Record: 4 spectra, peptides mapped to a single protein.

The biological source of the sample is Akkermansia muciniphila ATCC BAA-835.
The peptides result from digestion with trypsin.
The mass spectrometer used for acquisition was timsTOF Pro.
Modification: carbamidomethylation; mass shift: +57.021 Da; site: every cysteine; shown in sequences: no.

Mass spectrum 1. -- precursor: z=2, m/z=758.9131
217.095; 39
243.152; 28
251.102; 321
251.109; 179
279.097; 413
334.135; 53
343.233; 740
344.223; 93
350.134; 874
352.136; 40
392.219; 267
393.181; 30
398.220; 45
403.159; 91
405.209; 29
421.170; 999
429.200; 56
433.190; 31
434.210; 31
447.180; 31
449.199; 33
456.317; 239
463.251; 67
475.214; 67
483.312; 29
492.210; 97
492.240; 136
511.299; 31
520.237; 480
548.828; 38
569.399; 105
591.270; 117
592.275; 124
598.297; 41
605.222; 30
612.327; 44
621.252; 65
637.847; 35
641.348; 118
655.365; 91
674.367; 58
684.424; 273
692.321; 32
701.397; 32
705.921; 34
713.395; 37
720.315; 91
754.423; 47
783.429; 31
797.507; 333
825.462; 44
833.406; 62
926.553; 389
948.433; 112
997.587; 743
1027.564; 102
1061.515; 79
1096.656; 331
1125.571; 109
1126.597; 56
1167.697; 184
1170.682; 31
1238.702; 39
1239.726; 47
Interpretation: DYAAVAELDIIPVK
Assignment confidence: 99%
Fragment assignments:
217.095; 39 (?)
243.152; 28 (?)
251.102; 321 (a2)
251.109; 179 (?)
279.097; 413 (b2)
334.135; 53 (?)
343.233; 740 (y3)
344.223; 93 (?)
350.134; 874 (b3)
352.136; 40 (?)
392.219; 267 (?)
393.181; 30 (?)
398.220; 45 (?)
403.159; 91 (b4-H2O)
405.209; 29 (int(YAAV))
421.170; 999 (b4)
429.200; 56 (?)
433.190; 31 (?)
434.210; 31 (?)
447.180; 31 (?)
449.199; 33 (?)
456.317; 239 (y4)
463.251; 67 (?)
475.214; 67 (?)
483.312; 29 (?)
492.210; 97 (?)
492.240; 136 (a5)
511.299; 31 (?)
520.237; 480 (b5)
548.828; 38 (y10++)
569.399; 105 (y5)
591.270; 117 (b6)
592.275; 124 (?)
598.297; 41 (?)
605.222; 30 (?)
612.327; 44 (?)
621.252; 65 (?)
637.847; 35 (?)
641.348; 118 (?)
655.365; 91 (?)
674.367; 58 (?)
684.424; 273 (y6)
692.321; 32 (a7)
701.397; 32 (y13++)
705.921; 34 (?)
713.395; 37 (?)
720.315; 91 (b7)
754.423; 47 (?)
783.429; 31 (?)
797.507; 333 (y7)
825.462; 44 (?)
833.406; 62 (b8)
926.553; 389 (y8)
948.433; 112 (b9)
997.587; 743 (y9)
1027.564; 102 (?)
1061.515; 79 (b10)
1096.656; 331 (y10)
1125.571; 109 (?)
1126.597; 56 (?)
1167.697; 184 (y11)
1170.682; 31 (?)
1238.702; 39 (?)
1239.726; 47 (?)
Likely interfering peptide: FHLLYPQGVAPLY, 2+, precursor 759.41. Ions: y3 392.219, b3 398.220, y4 463.251, b4 511.299, b5 674.367, b10 1126.597

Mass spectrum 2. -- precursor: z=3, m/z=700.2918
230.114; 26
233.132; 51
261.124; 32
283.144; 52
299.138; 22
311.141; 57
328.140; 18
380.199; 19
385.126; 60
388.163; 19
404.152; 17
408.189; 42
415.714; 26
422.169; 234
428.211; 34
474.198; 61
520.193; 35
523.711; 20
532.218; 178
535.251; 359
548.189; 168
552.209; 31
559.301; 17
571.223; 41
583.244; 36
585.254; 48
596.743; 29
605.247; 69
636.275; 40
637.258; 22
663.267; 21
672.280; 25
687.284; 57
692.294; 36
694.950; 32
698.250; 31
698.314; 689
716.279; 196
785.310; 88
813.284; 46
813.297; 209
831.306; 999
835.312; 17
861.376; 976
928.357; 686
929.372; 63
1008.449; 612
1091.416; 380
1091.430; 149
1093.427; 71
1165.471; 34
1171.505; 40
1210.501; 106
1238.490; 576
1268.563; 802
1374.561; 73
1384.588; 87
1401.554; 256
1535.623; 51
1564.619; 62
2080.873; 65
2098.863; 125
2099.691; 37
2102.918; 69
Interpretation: CSHYPADPYFYYLCDK
Assignment confidence: 99%
Fragment assignments:
230.114; 26 (?)
233.132; 51 (?)
261.124; 32 (int(YP))
283.144; 52 (?)
299.138; 22 (?)
311.141; 57 (?)
328.140; 18 (?)
380.199; 19 (?)
385.126; 60 (b3)
388.163; 19 (?)
404.152; 17 (?)
408.189; 42 (int(PYF))
415.714; 26 (?)
422.169; 234 (y3)
428.211; 34 (?)
474.198; 61 (int(YFY))
520.193; 35 (a4)
523.711; 20 (?)
532.218; 178 (?)
535.251; 359 (y4)
548.189; 168 (b4)
552.209; 31 (int(YLCD))
559.301; 17 (?)
571.223; 41 (?)
583.244; 36 (?)
585.254; 48 (?)
596.743; 29 (?)
605.247; 69 (?)
636.275; 40 (?)
637.258; 22 (?)
663.267; 21 (?)
672.280; 25 (?)
687.284; 57 (?)
692.294; 36 (y10++)
694.950; 32 (?)
698.250; 31 (?)
698.314; 689 (y5)
716.279; 196 (b6)
785.310; 88 (?)
813.284; 46 (?)
813.297; 209 (b7-H2O)
831.306; 999 (b7)
835.312; 17 (?)
861.376; 976 (y6)
928.357; 686 (b8)
929.372; 63 (?)
1008.449; 612 (y7)
1091.416; 380 (?)
1091.430; 149 (b9)
1093.427; 71 (?)
1165.471; 34 (?)
1171.505; 40 (y8)
1210.501; 106 (a10)
1238.490; 576 (b10)
1268.563; 802 (y9)
1374.561; 73 (?)
1384.588; 87 (?)
1401.554; 256 (b11)
1535.623; 51 (?)
1564.619; 62 (b12)
2080.873; 65 (?)
2098.863; 125 (parent)
2099.691; 37 (?)
2102.918; 69 (?)

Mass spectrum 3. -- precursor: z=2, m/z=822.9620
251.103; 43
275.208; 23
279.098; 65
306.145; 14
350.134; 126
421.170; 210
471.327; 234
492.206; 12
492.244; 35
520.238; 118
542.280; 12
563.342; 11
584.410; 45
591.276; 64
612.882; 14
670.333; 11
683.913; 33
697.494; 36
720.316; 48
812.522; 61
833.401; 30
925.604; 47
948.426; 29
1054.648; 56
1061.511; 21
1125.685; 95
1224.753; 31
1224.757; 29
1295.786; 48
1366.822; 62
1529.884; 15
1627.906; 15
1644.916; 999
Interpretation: DYAAVAELDIIPVKK
Assignment confidence: 99%
Fragment assignments:
251.103; 43 (a2)
275.208; 23 (y2)
279.098; 65 (b2)
306.145; 14 (int(YAA))
350.134; 126 (b3)
421.170; 210 (b4)
471.327; 234 (y4)
492.206; 12 (?)
492.244; 35 (a5)
520.238; 118 (b5)
542.280; 12 (?)
563.342; 11 (y10++)
584.410; 45 (y5)
591.276; 64 (b6)
612.882; 14 (y11++)
670.333; 11 (?)
683.913; 33 (y13++)
697.494; 36 (y6)
720.316; 48 (b7)
812.522; 61 (y7)
833.401; 30 (b8)
925.604; 47 (y8)
948.426; 29 (b9)
1054.648; 56 (y9)
1061.511; 21 (b10)
1125.685; 95 (y10)
1224.753; 31 (?)
1224.757; 29 (y11)
1295.786; 48 (y12)
1366.822; 62 (y13)
1529.884; 15 (y14)
1627.906; 15 (?)
1644.916; 999 (parent)

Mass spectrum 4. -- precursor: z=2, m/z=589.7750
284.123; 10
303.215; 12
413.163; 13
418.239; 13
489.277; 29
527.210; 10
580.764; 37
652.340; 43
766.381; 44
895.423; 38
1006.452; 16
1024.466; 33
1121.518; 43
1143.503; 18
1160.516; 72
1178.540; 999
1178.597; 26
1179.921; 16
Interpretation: GPEENYADRK
Assignment confidence: 99%
Fragment assignments:
284.123; 10 (b3)
303.215; 12 (y2)
413.163; 13 (b4)
418.239; 13 (y3)
489.277; 29 (y4)
527.210; 10 (b5)
580.764; 37 (parent-H2O++)
652.340; 43 (y5)
766.381; 44 (y6)
895.423; 38 (y7)
1006.452; 16 (y8-H2O)
1024.466; 33 (y8)
1121.518; 43 (y9)
1143.503; 18 (?)
1160.516; 72 (?)
1178.540; 999 (parent)
1178.597; 26 (?)
1179.921; 16 (?)

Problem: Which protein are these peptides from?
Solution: beta-galactosidase (Amuc_0824, B2UQC2).

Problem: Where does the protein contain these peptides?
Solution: CSHYPADPYFYYLCDK (454-469), GPEENYADRK (969-978), DYAAVAELDIIPVK (1250-1263), DYAAVAELDIIPVKK (1250-1264).

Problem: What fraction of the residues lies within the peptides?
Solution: Sequence coverage is 3% (41 of 1264 residues).